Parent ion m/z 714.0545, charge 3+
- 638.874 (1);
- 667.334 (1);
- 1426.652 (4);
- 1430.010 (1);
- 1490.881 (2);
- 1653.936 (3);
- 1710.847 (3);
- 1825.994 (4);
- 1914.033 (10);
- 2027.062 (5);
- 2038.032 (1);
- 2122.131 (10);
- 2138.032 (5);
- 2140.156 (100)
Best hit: LNSGDYK[+86.0368]TIHLSSIRPPR [0.35]; or none of these [0.65]
Observed mass: 2139.142 Da
Peak labels:
- 638.874 (1) (y11^2+);
- 667.334 (1) (unassigned);
- 1426.652 (4) (unassigned);
- 1430.010 (1) (unassigned);
- 1490.881 (2) (y12);
- 1653.936 (3) (y13);
- 1710.847 (3) (unassigned);
- 1825.994 (4) (y15);
- 1914.033 (10) (unassigned);
- 2027.062 (5) (y17);
- 2038.032 (1) (unassigned);
- 2122.131 (10) (unassigned);
- 2138.032 (5) (unassigned);
- 2140.156 (100) (precursor)

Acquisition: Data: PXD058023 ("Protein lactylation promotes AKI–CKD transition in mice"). Sampled organism(s): Mus musculus. The enzyme used for digestion was trypsin. Which instrument? timsTOF Pro. Fragment peaks have been charge-reduced to 1+ wherever their charge could be determined.